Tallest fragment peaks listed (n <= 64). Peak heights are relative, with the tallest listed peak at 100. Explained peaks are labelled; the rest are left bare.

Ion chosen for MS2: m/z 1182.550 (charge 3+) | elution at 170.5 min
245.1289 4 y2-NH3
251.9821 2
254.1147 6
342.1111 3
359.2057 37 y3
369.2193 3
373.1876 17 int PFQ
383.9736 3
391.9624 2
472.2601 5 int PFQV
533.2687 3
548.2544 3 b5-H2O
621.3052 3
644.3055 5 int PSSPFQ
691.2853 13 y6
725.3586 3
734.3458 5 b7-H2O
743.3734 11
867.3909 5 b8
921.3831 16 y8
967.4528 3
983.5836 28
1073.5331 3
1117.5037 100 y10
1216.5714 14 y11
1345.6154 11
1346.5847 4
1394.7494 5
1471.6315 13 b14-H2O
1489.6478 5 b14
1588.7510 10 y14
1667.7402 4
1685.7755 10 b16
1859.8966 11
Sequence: EEGLHSVDVTYDGSPVPSSPFQVPVTEGC[+57.0215]DPSR with an M+1 precursor - highly likely
Molecular formula: C152H230N40O56S
From protein: Filamin-A (FLNA, P21333)
Position in protein: 1325-1357
Species: Homo sapiens

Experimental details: The sample under study is from Homo sapiens. The sample: material: colon mucosa biopsy (sigmoid); clinical group: healthy control; method: nanoLC C18, Q Exactive Plus, positive DDA, label-free. The spectra were recorded with HCD fragmentation.